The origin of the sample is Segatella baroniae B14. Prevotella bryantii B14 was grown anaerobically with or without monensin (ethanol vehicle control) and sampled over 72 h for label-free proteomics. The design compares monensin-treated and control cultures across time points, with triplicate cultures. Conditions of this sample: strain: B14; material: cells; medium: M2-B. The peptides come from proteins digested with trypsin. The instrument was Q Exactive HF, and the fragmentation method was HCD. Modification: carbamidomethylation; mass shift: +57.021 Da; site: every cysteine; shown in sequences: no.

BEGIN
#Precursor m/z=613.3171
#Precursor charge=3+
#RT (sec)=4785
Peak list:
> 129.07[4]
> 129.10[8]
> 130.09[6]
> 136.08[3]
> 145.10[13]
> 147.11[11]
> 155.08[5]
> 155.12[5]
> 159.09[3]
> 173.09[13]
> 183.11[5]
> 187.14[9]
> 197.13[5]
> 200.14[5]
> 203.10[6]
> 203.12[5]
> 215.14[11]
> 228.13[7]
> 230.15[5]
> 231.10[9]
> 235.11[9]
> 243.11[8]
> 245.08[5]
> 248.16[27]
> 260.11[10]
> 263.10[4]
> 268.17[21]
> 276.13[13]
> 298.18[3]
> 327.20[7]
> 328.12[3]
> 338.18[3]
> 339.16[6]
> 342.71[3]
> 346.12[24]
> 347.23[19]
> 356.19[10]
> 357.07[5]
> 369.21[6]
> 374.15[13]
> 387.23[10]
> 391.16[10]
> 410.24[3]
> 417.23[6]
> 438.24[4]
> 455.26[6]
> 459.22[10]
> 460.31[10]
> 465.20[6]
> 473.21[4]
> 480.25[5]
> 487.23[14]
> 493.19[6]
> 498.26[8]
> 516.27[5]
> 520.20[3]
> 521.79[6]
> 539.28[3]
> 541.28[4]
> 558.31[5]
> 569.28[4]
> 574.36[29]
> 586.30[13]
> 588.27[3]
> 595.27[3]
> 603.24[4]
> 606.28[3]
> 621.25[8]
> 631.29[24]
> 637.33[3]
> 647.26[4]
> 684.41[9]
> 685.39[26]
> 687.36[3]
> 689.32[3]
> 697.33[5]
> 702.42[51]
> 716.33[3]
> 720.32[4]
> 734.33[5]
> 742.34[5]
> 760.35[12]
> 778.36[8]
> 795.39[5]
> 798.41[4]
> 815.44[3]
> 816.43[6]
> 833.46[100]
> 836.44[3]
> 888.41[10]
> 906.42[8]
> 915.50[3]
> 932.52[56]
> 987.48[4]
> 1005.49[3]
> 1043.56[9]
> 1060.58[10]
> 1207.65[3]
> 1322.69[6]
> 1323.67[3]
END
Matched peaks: 147.11: y1+ +K, 248.16: y2+ +T, 347.23: y3+ +V, 460.31: y4+ +L, 574.36: y5+ +N, 702.42: y6+ +Q, 833.46: y7+ +M, 417.23: y7++, 932.52: y8+ +V, 1060.58: y9+ +Q, 1207.65: y10+ +F, 1322.69: y11+ +D, 173.09: b2+ +AT, 387.23: b4+ +IT, 516.27: b5+ +E, 631.29: b6+ +D, 778.36: b7+ +F, 906.42: b8+ +Q, 1005.49: b9+ +V, 129.10: y1-H2O+, 130.09: y1-NH3+, 230.15: y2-H2O+, 684.41: y6-H2O+, 685.39: y6-NH3+, 342.71: y6-H2O++, 815.44: y7-H2O+, 816.43: y7-NH3+, 915.50: y8-NH3+, 1043.56: y9-NH3+, 521.79: y9-H2O++, 155.08: b2-H2O+, 268.17: b3-H2O+, 369.21: b4-H2O+, 498.26: b5-H2O+, 760.35: b7-H2O+, 888.41: b8-H2O+, 987.48: b9-H2O+, 145.10: a2+, 187.14: internal TI-CO, 197.13: internal TI-H2O, 200.14: internal QV-CO, 203.10: internal TE-CO, 215.14: internal TI, 228.13: internal QV, 231.10: internal TE, 235.11: internal DF-CO, 243.11: internal QN, 245.08: internal ED, 260.11: internal MQ, 263.10: internal DF, 276.13: internal FQ, 327.20: internal NLV, 328.12: internal TED-H2O, 346.12: internal TED, 356.19: internal QNL, 374.15: internal MQN, 391.16: internal DFQ, 455.26: internal QNLV, 487.23: internal QVMQ, 493.19: internal TEDF, 520.20: internal EDFQ
Peptide matches:
1. ATITEDFQVMQNLVTK	firm
Modifications: none | Theoretical neutral mass: 1836.9292 Da | Mass error: +0.2 ppm | Bond coverage: 13 of 15 | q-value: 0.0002 | Protein: Peptidyl-prolyl cis-trans isomerase family protein (PBR_2815, D8DZV4) | Protein positions: 433-448 | Taxon: Segatella baroniae | Neutral mass: 1836.929 Da